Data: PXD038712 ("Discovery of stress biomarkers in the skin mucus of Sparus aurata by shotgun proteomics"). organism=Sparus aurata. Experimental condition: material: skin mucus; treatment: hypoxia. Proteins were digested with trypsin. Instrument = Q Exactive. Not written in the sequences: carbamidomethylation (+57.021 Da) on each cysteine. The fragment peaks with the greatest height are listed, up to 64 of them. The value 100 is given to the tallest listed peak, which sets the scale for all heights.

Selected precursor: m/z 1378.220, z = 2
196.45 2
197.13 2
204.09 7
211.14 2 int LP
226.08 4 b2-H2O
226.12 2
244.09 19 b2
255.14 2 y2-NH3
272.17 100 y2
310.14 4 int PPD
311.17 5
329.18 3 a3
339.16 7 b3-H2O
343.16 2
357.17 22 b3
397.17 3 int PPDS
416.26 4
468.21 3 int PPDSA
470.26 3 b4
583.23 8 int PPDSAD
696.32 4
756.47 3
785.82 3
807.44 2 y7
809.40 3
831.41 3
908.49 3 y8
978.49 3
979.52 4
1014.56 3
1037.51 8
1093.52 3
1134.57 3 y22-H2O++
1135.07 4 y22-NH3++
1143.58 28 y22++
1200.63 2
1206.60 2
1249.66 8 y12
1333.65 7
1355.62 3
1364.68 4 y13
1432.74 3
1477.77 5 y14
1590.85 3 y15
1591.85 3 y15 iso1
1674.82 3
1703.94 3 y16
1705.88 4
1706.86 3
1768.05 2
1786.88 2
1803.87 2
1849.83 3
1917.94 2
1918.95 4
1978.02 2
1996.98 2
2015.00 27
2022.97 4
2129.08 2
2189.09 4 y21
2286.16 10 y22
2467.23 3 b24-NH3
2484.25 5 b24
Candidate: ENLLPPDSADLLLDAQAATGHIIDPR
Probability: 0.99
Modified residues: none | Elemental formula: C120H195N33O41 | Calculated mass: 2754.4188 Da | Matched intensity: 66% | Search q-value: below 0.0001 | Observed mass: 2754.425 Da